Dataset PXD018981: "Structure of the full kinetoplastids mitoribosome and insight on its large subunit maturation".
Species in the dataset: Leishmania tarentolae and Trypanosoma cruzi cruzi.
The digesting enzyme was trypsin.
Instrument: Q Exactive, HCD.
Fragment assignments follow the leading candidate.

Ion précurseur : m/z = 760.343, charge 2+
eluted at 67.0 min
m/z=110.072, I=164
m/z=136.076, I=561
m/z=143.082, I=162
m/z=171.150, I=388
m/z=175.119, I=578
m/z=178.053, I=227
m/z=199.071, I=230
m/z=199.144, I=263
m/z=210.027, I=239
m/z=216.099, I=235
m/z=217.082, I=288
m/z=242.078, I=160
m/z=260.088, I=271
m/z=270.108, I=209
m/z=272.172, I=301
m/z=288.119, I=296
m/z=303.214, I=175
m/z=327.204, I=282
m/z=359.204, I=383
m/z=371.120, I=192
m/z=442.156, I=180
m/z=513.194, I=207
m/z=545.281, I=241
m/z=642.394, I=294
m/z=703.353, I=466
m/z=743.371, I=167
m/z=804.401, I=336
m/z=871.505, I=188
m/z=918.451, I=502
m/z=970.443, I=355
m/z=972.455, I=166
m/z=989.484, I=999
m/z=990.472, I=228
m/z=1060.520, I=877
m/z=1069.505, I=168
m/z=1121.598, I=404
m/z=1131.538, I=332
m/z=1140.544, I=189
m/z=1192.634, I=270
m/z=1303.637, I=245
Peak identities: {"175.119": "y1 +R", "272.172": "y2 +P", "359.204": "y3 +S", "545.281": "y4 +W", "703.353": "y6 +SA", "804.401": "y7 +T", "918.451": "y8 +N", "989.484": "y9 +A", "1060.520": "y10 +A", "260.088": "b3 +GDS", "972.455": "y9-17", "242.078": "b3-18", "371.120": "b4-18", "442.156": "b5-18", "513.194": "b6-18", "143.082": "internal AA", "199.071": "internal SE-18", "216.099": "internal NT", "217.082": "internal SE", "270.108": "internal SEA-18", "288.119": "internal SEA"}
Leading candidate: GDSEAAANTSAWSPR - 0.99
Monoisotopic mass: 1518.6699 Da
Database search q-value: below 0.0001
Protein's organism: Leishmania tarentolae